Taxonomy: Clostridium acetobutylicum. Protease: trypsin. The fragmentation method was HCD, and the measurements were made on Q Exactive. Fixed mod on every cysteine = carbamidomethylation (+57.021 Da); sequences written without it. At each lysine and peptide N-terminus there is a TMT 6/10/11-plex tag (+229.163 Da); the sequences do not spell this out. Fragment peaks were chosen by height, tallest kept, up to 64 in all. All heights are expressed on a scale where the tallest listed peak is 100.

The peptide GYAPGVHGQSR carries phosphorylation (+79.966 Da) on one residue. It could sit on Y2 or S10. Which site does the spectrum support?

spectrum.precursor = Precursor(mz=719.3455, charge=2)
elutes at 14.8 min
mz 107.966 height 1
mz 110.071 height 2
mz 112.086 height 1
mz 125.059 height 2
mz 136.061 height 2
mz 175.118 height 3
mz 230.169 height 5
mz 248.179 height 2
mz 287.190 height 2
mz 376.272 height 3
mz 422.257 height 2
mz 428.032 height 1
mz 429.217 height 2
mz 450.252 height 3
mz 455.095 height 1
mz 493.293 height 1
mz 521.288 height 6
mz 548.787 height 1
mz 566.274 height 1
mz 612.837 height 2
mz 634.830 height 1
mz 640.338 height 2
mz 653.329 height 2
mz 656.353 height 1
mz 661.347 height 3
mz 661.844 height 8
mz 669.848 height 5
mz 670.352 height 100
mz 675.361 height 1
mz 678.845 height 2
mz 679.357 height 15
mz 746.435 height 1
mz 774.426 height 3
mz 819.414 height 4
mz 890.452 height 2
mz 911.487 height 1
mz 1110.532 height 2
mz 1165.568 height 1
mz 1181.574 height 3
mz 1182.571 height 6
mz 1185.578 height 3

It sits on S10: GYAPGVHGQS[Phospho]R. b2 at 450.252, b3 at 521.288 and b6 at 774.426 will fit S10 but will not fit Y2.

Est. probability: 0.99
Marked peaks:
immonium H 110.071
immonium R-NH3 112.086
y1 175.118
whole tag 230.169
b1 287.190
a2 422.257
y4-H3PO4 429.217
b2 450.252
a3 493.293
b3 521.288
b9++ 548.787
y5-H3PO4 566.274
parent-H3PO4++ 670.352
b5 675.361
a6 746.435
b6 774.426
y8-H3PO4 819.414
y9-H3PO4 890.452
b7 911.487